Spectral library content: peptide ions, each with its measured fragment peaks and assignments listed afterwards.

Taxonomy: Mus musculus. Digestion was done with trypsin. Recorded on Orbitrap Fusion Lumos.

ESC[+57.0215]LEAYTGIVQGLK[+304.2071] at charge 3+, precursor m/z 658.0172
110.071 9
120.081 8
136.076 15 imm Y
143.118 6
175.119 6
228.134 9 internal VQ
230.170 13
243.134 4 internal LE
272.160 5 internal TGI
305.214 13 tag ion
314.171 4 internal LEA
323.225 8
341.091 17
359.102 21 b3-H2O
377.112 7 b3
381.176 4
388.289 9
403.164 7 internal C[+57.0215]LE
404.282 5
418.298 4
451.319 100 y1
472.185 10 b4-H2O
474.201 4 internal C[+57.0215]LEA
475.319 5
490.196 5 b4
548.372 8
564.403 24 y2
601.228 11 b5-H2O
621.424 75 y3
672.265 10 b6-H2O
690.275 7 b6
731.472 17 y4-H2O
732.457 22 y4-NH3
749.482 22 y4
848.550 9 y5
905.451 5
993.395 8 b9-H2O
1011.406 6 b9
1816.103 6
1972.249 7
ID confidence: confident, 99%

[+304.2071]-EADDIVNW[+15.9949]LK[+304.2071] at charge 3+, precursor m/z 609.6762
110.071 4
120.081 2
175.086 5
230.170 10
270.160 5
298.155 2
300.098 2
305.214 8 tag ion
317.124 3 internal NW[+15.9949]
323.225 3
355.070 4
362.236 2
388.288 3
418.298 4
434.257 8 b1
451.320 54 y1
505.293 4 b2
509.304 4
531.382 4
547.338 3
564.404 21 y2
566.347 3
598.388 5
607.409 3
620.321 10 b3
622.388 4
645.469 2
679.430 2
703.429 2
735.347 100 b4
748.467 22 y3-H2O
769.456 3
820.435 5 a5
848.431 34 b5
880.519 4 y4
947.499 9 b6
1061.545 4 b7
1063.645 38
1219.770 25
1600.992 3
ID confidence: fairly confident, 90%

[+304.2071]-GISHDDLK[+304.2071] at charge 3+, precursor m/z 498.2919
110.071 45 imm H
113.071 9
122.071 14
175.118 6
225.098 6 internal SH
230.170 17
262.085 4
278.124 23
294.687 16
305.214 25 tag ion
323.224 9
335.146 17
351.229 9
362.235 15 b1
368.119 5 internal HDD
388.287 10
406.219 39
407.722 7 b5^2
434.214 52
447.324 10 a2
451.319 100 y1
475.319 19 b2
534.356 8 a3
544.341 9 b3-H2O
561.367 7
562.351 45 b3
564.403 10 y2
565.254 6
566.257 9
567.254 19
579.379 8
602.345 6
620.375 8
636.400 10
637.402 19
679.430 7 y3
723.345 12
794.457 7 y4
840.546 8
929.464 15 b6
ID confidence: confident, 99%